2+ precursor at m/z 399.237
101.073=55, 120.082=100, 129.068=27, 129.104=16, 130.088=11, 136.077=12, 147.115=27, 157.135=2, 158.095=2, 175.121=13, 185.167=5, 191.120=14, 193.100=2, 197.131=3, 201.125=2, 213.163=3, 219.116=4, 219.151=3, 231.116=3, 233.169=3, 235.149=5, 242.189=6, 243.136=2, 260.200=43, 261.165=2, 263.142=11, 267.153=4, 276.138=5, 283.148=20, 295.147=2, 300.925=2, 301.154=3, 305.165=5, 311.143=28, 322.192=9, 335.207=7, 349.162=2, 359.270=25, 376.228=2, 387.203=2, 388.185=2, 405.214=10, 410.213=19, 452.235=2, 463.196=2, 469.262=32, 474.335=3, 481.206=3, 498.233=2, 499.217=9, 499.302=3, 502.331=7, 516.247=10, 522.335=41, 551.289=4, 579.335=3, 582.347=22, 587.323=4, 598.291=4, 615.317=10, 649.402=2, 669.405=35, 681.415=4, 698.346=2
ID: GAFYVLK (confidence 0.99)
Mods: none; Calculated mass: 796.4483 Da; Bonds covered: 5 of 6; Neutral mass: 796.459 Da
Explained peaks: 101.073: a(2), 120.082: F immonium, 129.068: b(2), 129.104: y(1)-H2O, 130.088: y(1)-NH3, 136.077: Y immonium, 147.115: y(1), 185.167: internal VL-CO, 191.120: internal AF-CO, 213.163: internal VL, 219.116: internal AF, 235.149: internal YV-CO, 242.189: y(2)-H2O, 260.200: y(2), 263.142: internal YV, 276.138: b(3), 283.148: internal FY-CO, 311.143: internal FY, 335.207: y(5)++, 359.270: y(3), 376.228: internal YVL, 410.213: internal FYV, 522.335: y(4), 669.405: y(5)
Likely also present: KGDSQVLFFR/3 at m/z 399.56, with 175.121: y(1), 301.154: b(3), 322.192: y(2), 388.185: b(4), 469.262: y(3), 516.247: b(5), 582.347: y(4), 615.317: b(6), 681.415: y(5)

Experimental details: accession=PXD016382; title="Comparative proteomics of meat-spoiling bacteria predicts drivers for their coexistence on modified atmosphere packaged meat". Protease used: trypsin. Spectra from Q Exactive HF-X, fragmentation method HCD.